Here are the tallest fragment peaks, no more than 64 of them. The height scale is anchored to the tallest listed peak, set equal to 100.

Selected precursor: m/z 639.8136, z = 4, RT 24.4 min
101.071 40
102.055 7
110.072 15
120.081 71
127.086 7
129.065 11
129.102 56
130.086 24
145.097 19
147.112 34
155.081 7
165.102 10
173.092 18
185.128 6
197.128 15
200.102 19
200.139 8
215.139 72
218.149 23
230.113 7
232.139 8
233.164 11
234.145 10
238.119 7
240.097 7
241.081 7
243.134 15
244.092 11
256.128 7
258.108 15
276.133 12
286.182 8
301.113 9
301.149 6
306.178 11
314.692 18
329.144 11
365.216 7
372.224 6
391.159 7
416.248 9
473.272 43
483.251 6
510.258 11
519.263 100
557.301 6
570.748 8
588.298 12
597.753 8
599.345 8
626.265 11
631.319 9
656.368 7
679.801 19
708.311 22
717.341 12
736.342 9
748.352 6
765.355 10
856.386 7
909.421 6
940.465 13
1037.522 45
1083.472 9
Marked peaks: 101.071 = Imm-Q, 102.055 = Imm-E, 110.072 = Imm-H, 120.081 = Imm-F, 129.102 = b2^2, 130.086 = y1-17, 147.112 = y1, 200.139 = y2-18, 218.149 = y2, 238.119 = int GPT-18, 256.128 = int GPT, 301.149 = int TAQ, 372.224 = b3, 391.159 = int FQD, 416.248 = y4, 473.272 = y5, 483.251 = b4-17, 588.298 = y6, 597.753 = y11-17^2, 599.345 = b5, 679.801 = y12^2, 717.341 = y7, 736.342 = y13^2, 1083.472 = y10
Peptide candidates:
  KKDQVTAQE(+57.02)IFQDNHEDGPTAK	0.25
  KKD(+57.02)QVTAQEIFQDNHEDGPTAK	0.20
  KK(+57.02)DQVTAQEIFQDNHEDGPTAK	0.10
Neutral mass: 2555.225 Da

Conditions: The analysed material came from Homo sapiens. Conditions of this sample: strain: HEK293T; material: nuclear extract pull-down; extract: mononucleosome pull-down, in-gel digest; bait: H2AK119ub1 mononucleosome and unmodified H2A mononucleosome mixed. Digest: trypsin. MS2 spectra: HCD, acquired on Q Exactive.